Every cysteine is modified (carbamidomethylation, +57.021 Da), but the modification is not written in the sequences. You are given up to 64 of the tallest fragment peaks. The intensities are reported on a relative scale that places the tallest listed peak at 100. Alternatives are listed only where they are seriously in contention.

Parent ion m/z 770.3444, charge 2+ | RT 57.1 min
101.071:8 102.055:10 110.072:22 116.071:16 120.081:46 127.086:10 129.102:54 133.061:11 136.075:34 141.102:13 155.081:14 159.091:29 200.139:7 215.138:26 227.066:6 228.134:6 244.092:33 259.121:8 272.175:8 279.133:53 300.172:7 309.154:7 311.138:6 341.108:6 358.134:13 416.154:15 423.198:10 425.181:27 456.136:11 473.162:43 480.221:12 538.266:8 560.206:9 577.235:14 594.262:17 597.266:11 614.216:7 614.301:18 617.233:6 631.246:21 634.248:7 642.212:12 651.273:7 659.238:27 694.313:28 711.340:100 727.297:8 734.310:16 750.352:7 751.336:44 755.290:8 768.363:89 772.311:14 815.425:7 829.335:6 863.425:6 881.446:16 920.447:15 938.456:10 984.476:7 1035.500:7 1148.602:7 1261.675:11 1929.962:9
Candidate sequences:
1. DQNDWIGPPNNNGV - 99%
Modified residues: none | Elemental formula: C65H94N20O24 | Theoretical neutral mass: 1538.6750 Da | Explained intensity: 53% | Bonds covered: 6 of 13 | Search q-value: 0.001
Interpreted peaks: y7 at 711.340, y8 at 768.363, y9 at 881.446, b2 at 244.092, b3 at 358.134, b4 at 473.162, b5 at 659.238, b6 at 772.311, b7 at 829.335, y6-NH3 at 597.266, y7-NH3 at 694.313, y8-NH3 at 751.336, b2-NH3 at 227.066, b3-NH3 at 341.108, b4-NH3 at 456.136, b5-NH3 at 642.212, b6-NH3 at 755.290, a5 at 631.246, internal GP-CO at 127.086, internal GP at 155.081, internal WI-CO at 272.175, internal WI at 300.172, internal PPN at 309.154, internal NDW at 416.154, internal PPNN at 423.198, internal PPNNNG at 594.262, imm(Q) at 101.071, imm(W) at 159.091

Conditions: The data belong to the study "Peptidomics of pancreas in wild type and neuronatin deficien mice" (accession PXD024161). The specimen is from Mus musculus. Recorded for this sample: material: pancreas; extract: peptides, guanidine HCl extraction and solid phase extraction, reduced and alkylated. The workflow contained no protease digestion step. The experiment used Q Exactive as its mass spectrometer.